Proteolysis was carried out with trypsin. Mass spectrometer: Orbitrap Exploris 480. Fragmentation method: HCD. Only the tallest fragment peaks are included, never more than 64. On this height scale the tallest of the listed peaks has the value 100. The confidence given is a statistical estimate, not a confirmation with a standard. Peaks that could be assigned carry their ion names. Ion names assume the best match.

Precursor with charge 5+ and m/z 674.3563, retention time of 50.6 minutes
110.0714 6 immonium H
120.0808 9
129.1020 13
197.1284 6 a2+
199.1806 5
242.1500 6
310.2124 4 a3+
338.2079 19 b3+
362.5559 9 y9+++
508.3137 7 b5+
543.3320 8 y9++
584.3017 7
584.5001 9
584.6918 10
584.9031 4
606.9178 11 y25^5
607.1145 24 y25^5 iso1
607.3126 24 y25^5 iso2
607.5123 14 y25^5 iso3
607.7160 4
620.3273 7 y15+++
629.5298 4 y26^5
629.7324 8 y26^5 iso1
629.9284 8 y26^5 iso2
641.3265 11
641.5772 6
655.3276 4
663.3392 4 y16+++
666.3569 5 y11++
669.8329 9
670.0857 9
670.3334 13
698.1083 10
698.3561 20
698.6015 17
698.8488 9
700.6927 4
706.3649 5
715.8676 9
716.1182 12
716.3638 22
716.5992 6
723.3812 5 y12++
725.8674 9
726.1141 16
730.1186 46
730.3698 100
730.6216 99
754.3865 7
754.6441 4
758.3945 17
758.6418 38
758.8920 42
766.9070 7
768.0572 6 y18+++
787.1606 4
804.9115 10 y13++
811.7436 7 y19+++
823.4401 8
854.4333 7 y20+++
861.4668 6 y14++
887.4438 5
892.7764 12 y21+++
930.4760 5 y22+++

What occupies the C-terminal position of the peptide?
It is arginine (R).

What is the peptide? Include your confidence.
[Gln->pyro-Glu]-QIILGAIDKMWQEHLYNMDSLREGVRLR (confidence 0.99)